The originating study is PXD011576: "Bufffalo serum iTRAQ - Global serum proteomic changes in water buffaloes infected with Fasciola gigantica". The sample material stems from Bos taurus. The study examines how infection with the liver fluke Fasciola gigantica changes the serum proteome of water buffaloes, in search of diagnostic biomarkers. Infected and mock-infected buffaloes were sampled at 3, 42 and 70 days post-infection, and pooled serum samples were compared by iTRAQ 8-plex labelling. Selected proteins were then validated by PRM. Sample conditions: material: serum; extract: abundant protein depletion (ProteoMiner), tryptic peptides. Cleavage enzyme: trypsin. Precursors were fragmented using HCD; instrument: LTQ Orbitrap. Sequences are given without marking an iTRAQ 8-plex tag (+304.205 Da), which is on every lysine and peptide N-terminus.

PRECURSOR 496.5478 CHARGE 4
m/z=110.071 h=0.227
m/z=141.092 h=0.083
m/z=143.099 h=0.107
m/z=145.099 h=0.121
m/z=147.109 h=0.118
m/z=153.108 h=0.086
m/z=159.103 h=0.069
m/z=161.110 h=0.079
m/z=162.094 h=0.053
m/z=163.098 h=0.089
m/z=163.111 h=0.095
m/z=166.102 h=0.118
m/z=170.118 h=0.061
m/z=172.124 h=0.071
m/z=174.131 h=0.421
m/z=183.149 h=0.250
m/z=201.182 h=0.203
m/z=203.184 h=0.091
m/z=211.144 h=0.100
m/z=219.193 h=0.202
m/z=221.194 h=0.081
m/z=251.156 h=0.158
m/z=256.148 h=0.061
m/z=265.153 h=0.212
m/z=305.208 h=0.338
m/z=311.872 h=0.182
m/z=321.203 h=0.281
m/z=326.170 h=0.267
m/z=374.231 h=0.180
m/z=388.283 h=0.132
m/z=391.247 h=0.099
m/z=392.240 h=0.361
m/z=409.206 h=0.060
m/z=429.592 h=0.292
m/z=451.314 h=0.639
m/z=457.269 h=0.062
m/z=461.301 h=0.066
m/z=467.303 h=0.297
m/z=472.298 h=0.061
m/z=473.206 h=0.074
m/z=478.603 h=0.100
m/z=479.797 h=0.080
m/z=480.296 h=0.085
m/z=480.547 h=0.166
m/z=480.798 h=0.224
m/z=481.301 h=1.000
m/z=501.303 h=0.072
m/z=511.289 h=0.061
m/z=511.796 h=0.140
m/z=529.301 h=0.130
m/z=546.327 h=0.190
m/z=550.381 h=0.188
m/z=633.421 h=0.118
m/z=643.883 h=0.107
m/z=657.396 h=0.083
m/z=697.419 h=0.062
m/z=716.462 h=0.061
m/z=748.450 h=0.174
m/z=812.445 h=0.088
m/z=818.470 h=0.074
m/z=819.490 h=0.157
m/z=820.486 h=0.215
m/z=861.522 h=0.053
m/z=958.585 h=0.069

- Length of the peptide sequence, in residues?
  9 residues long.

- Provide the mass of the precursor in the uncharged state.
  Computed: 1982.162 Da. Method: (m/z − 1.00728) × 4.

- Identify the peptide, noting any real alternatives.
  SHKPLDM[Oxidation]VK - 99%

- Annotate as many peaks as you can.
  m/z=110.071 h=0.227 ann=H immonium
m/z=141.092 h=0.083 ann=n/a
m/z=143.099 h=0.107 ann=n/a
m/z=145.099 h=0.121 ann=n/a
m/z=147.109 h=0.118 ann=n/a
m/z=153.108 h=0.086 ann=n/a
m/z=159.103 h=0.069 ann=n/a
m/z=161.110 h=0.079 ann=n/a
m/z=162.094 h=0.053 ann=n/a
m/z=163.098 h=0.089 ann=n/a
m/z=163.111 h=0.095 ann=n/a
m/z=166.102 h=0.118 ann=n/a
m/z=170.118 h=0.061 ann=n/a
m/z=172.124 h=0.071 ann=n/a
m/z=174.131 h=0.421 ann=n/a
m/z=183.149 h=0.250 ann=internal PL-CO
m/z=201.182 h=0.203 ann=n/a
m/z=203.184 h=0.091 ann=n/a
m/z=211.144 h=0.100 ann=internal PL
m/z=219.193 h=0.202 ann=n/a
m/z=221.194 h=0.081 ann=n/a
m/z=251.156 h=0.158 ann=n/a
m/z=256.148 h=0.061 ann=b2-H2O++
m/z=265.153 h=0.212 ann=b2++
m/z=305.208 h=0.338 ann=whole tag
m/z=311.872 h=0.182 ann=n/a
m/z=321.203 h=0.281 ann=b3+++
m/z=326.170 h=0.267 ann=internal PLD
m/z=374.231 h=0.180 ann=n/a
m/z=388.283 h=0.132 ann=n/a
m/z=391.247 h=0.099 ann=b5+++
m/z=392.240 h=0.361 ann=b1
m/z=409.206 h=0.060 ann=n/a
m/z=429.592 h=0.292 ann=b6+++
m/z=451.314 h=0.639 ann=y1
m/z=457.269 h=0.062 ann=n/a
m/z=461.301 h=0.066 ann=n/a
m/z=467.303 h=0.297 ann=n/a
m/z=472.298 h=0.061 ann=b3-H2O++
m/z=473.206 h=0.074 ann=internal PLDM[Oxidation]
m/z=478.603 h=0.100 ann=b7+++
m/z=479.797 h=0.080 ann=y6-CH4SO++
m/z=480.296 h=0.085 ann=y6-CH4SO++ isotope
m/z=480.547 h=0.166 ann=parent-CH4SO++++
m/z=480.798 h=0.224 ann=parent-CH4SO++++ isotope
m/z=481.301 h=1.000 ann=b3++
m/z=501.303 h=0.072 ann=a2
m/z=511.289 h=0.061 ann=b2-H2O
m/z=511.796 h=0.140 ann=y6++
m/z=529.301 h=0.130 ann=b2
m/z=546.327 h=0.190 ann=n/a
m/z=550.381 h=0.188 ann=y2
m/z=633.421 h=0.118 ann=y3-CH4SO
m/z=643.883 h=0.107 ann=b6++
m/z=657.396 h=0.083 ann=n/a
m/z=697.419 h=0.062 ann=y3
m/z=716.462 h=0.061 ann=n/a
m/z=748.450 h=0.174 ann=y4-CH4SO
m/z=812.445 h=0.088 ann=y4
m/z=818.470 h=0.074 ann=n/a
m/z=819.490 h=0.157 ann=n/a
m/z=820.486 h=0.215 ann=n/a
m/z=861.522 h=0.053 ann=y5-CH4SO
m/z=958.585 h=0.069 ann=y6-CH4SO

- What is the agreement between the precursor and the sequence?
  Calc. m/z 496.5511, error -6.5 ppm.

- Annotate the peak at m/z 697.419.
  The signal at m/z 697.419 is annotated y3: the last 3 residues (MVK), charge 1+.

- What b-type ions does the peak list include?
  b1, b2, b3, b5, b6 and b7.